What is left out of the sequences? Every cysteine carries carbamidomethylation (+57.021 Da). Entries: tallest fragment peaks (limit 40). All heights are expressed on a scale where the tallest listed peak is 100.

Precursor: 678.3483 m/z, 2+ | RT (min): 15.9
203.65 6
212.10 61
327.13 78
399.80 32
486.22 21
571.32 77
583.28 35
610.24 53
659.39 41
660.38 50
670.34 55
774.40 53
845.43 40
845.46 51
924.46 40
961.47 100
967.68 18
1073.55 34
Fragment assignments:
659.39	y6
774.40	y7 +D
845.43	y8 +A
1073.55	y10 +LD
212.10	b2 +NP
571.32	y5-17
Top hit: NPALDADADVAKR (confidence 0.90)
Modifications: none
Elemental formula: C56H94N18O21
Precursor mass error: -1.5 ppm
Matched intensity: 36%
Bond coverage: 5 of 12
Organism: Chlamydomonas reinhardtii
Neutral mass: 1354.682 Da
Order taken from the database: N1-P2, L4-D5, A8-R13

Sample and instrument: The sample was digested using trypsin. Measured on Q Exactive.